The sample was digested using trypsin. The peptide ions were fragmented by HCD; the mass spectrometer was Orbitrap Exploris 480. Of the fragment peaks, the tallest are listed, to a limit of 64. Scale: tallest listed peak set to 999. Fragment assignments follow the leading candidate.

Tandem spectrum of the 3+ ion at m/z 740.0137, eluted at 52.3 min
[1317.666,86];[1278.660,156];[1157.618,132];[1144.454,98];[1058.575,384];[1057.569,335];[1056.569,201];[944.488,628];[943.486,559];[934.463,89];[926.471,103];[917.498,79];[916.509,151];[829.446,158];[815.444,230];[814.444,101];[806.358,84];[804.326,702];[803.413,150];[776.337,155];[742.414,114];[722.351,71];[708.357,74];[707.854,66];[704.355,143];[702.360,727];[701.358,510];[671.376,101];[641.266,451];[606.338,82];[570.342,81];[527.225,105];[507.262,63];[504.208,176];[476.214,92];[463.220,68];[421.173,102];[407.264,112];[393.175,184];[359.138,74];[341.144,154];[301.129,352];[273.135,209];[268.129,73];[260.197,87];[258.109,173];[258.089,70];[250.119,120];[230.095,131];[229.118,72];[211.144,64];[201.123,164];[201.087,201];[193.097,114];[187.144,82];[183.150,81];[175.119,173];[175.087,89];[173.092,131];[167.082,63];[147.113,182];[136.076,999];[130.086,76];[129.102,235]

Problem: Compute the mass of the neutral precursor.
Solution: That works out to 2217.019 Da: (m/z − 1.00728) × 3.

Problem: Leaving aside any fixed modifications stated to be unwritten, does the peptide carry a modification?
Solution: Yes, as follows: carbamidomethylation on C8.

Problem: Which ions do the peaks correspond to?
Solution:
147.113,y1
260.197,y2
407.264,y3
671.376,y5
742.414,y6
829.446,y7
943.486,y8
1056.569,y9
1157.618,y10
707.854,y12++
301.129,b2
527.225,b4
641.266,b5
804.326,b6
129.102,y1-H2O
130.086,y1-NH3
1144.454,b9-H2O
273.135,a2
776.337,a6
173.092,AT internal
230.095,PC(+57.02)-CO internal
258.089,PC(+57.02) internal
341.144,PEN internal
359.138,PC(+57.02)T internal
504.208,YPEN internal
136.076,Imm-Y
708.357,y12++ isotope
944.488,y8 isotope

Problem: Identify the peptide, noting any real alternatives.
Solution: HYPENYPC(+57.02)TINSATYFLK (99%)

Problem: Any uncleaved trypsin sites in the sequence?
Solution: No, none.